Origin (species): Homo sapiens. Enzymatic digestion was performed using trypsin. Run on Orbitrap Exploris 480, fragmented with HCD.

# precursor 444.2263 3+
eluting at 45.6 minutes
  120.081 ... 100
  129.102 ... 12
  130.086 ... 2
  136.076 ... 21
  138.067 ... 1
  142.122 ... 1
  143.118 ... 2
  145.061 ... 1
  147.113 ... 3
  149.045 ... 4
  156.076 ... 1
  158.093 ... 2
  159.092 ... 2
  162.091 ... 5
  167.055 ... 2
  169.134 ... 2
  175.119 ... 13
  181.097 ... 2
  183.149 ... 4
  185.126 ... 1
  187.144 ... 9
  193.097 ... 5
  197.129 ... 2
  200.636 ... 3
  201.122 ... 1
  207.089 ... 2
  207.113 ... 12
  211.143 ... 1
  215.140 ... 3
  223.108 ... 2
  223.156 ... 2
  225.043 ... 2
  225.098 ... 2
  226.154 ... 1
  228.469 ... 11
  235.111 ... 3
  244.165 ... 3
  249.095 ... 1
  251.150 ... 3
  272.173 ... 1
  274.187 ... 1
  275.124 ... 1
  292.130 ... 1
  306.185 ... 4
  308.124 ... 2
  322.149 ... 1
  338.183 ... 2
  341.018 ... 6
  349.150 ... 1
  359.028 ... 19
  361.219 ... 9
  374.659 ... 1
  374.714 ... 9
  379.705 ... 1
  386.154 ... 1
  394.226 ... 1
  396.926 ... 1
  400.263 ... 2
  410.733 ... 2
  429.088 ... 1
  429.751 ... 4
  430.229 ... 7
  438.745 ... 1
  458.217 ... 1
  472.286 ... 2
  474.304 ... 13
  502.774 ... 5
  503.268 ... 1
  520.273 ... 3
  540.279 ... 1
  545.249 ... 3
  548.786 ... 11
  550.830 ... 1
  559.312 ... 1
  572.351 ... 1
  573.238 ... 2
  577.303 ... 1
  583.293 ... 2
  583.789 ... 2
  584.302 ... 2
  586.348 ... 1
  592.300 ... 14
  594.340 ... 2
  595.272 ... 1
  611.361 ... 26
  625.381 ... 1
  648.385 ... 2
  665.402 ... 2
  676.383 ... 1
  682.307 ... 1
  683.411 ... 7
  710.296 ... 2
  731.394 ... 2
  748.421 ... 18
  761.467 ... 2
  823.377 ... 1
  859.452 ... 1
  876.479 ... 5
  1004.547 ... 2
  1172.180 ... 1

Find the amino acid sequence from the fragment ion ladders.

For precursor m/z 444.2263 and charge 3+: neutral mass 1329.657 Da.

y series read C-terminus first; origin at water plus a proton (19.018):
y1 175.119: +156.101 = R
y2 274.187: +99.068 = V
y3 361.219: +87.032 = S
y4 474.304: +113.085 = L/I
y5 611.361: +137.057 = H
y6 748.421: +137.060 = H
y7 876.479: +128.058 = Q
From the last y ion to the intact peptide (MH+): 454.19 = residues left unassigned

These steps get as far as {454.19}QHHLSVR, leaving the gaps open. Each L may be isoleucine.

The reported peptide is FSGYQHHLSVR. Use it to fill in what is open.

The gap of 454.19 is FSGY, calculated 454.185.
The peptide's calculated mass is 1329.658 Da.

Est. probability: 99%
Ions assigned:
175.12 y1
274.19 y2
361.22 y3
474.30 y4
611.36 y5
306.19 y5²⁺
748.42 y6
374.71 y6²⁺
876.48 y7
438.75 y7²⁺
520.27 y8²⁺
548.79 y9²⁺
592.30 y10²⁺
292.13 b3
158.09 y1-NH3
594.34 y5-NH3
731.39 y6-NH3
859.45 y7-NH3
430.23 y7-NH3²⁺
583.29 y10-H2O²⁺
583.79 y10-NH3²⁺
207.11 a2
145.06 int SG
201.12 int LS
223.16 int HL-CO
251.15 int HL
275.12 int HH
308.12 int SGY
338.18 int HLS
349.15 int GYQ
120.08 imm F
136.08 imm Y